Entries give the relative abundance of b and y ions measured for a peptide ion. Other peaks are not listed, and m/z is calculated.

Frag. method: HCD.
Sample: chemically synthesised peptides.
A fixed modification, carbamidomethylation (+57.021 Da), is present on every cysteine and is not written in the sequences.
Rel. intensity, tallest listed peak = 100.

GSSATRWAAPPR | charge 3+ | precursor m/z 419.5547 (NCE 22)
145.061 11 b2
185.116 4 y3++
220.634 3 y4++
272.172 2 y2
369.224 21 y3
409.201 2 b8++
427.243 3 y7++
440.262 13 y4
477.767 31 y8++
511.299 5 y5
513.286 31 y9++
556.802 100 y10++
560.279 1 b6
697.378 2 y6

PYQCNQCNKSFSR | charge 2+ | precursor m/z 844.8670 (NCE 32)
175.119 42 y1
261.123 89 b2
262.151 37 y2
389.182 60 b3
409.219 37 y3
496.251 81 y4
624.346 35 y5
714.809 41 y11++
738.389 42 y6
796.341 73 y12++
898.420 76 y7
1026.479 33 y8
1140.521 66 y9
1300.552 100 y10
1428.611 66 y11

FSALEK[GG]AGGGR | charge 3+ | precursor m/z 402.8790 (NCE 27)
175.119 3 y1
209.114 1 y5++
232.140 3 y2
235.108 21 b2
289.162 12 y3
306.145 8 b3
330.183 18 y6++
346.183 100 y4
394.704 11 y7++
395.708 2 b6++
417.220 89 y5
419.229 5 b4
451.246 24 y8++
486.765 13 y9++
530.281 12 y10++
548.271 3 b5
659.358 19 y6
788.401 17 y7
790.409 2 b6
901.485 4 y8

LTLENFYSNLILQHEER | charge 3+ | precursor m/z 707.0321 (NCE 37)
175.119 20 y1
215.139 57 b2
285.635 3 y4++
304.162 25 y2
328.223 1 b3
406.206 5 y6++
433.204 18 y3
457.266 2 b4
462.749 3 y7++
519.291 4 y8++
570.263 48 y4
576.312 4 y9++
619.828 10 y10++
698.322 43 y5
701.360 8 y11++
718.377 2 b6
774.894 3 y12++
811.406 100 y6
831.915 2 y13++
896.437 1 y14++
908.467 1 b15++
924.490 57 y7
1037.574 19 y8
1151.617 19 y9
1238.649 40 y10
1401.712 19 y11
1548.781 3 y12